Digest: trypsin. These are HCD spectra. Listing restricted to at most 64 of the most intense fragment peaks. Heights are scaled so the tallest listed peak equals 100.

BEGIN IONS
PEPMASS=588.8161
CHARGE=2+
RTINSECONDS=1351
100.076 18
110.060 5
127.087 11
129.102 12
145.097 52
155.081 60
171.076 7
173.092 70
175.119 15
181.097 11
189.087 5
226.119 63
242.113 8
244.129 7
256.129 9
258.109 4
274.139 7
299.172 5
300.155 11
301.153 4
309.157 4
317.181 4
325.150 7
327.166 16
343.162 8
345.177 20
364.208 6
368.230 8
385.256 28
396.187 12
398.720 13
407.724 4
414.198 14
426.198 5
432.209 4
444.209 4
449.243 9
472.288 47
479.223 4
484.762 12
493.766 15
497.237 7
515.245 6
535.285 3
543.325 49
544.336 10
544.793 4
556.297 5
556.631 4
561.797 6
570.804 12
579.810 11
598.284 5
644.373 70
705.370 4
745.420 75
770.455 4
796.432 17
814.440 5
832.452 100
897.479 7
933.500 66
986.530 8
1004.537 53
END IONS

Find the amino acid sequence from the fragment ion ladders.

Precursor: m/z 588.8161; charge: 2+; neutral mass: 1175.618 Da.

y ladder, read from the C-terminal end, beginning with water plus a proton (19.018):
y1 175.119: +156.101 = R
y3 385.256: +210.137 = possibly L/I + P (order not shown)
y4 472.288: +87.032 = S
y5 543.325: +71.037 = A
y6 644.373: +101.048 = T
y7 745.420: +101.047 = T
y8 832.452: +87.032 = S
y9 933.500: +101.048 = T
y10 1004.537: +71.037 = A
How far from the last y ion to MH+? 172.09 = possibly A + T (order not shown)

In the b series, reading runs from the N-terminus and begins at a proton (1.007):
b2 173.092: +172.085 = possibly A + T (order not shown)
b3 244.129: +71.037 = A
b4 345.177: +101.048 = T
b5 432.209: +87.032 = S

Result: {172.085}ATSTTAS{210.137}R, incomplete where a mass is shown.

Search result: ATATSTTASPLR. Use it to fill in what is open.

172.085 Da is AT, whose residues add up to 172.085.
210.137 Da is PL, whose residues add up to 210.137.
Peptide mass: 1175.615 Da (calculated).

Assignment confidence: high
Ion assignments: 175.12 = y1, 385.26 = y3, 472.29 = y4, 543.33 = y5, 644.37 = y6, 745.42 = y7, 832.45 = y8, 933.50 = y9, 1004.54 = y10, 173.09 = b2, 244.13 = b3, 345.18 = b4, 432.21 = b5, 368.23 = y3-17, 364.21 = y7-18^2+, 814.44 = y8-18, 407.72 = y8-18^2+, 986.53 = y10-18, 493.77 = y10-18^2+, 155.08 = b2-18, 226.12 = b3-18, 327.17 = b4-18, 414.20 = b5-18, 515.25 = b6-18, 145.10 = a2, 317.18 = a4, 579.81 = p-18^2+, 171.08 = internal-TS-18, 189.09 = internal-TS, 256.13 = internal-ASP, 274.14 = internal-TAT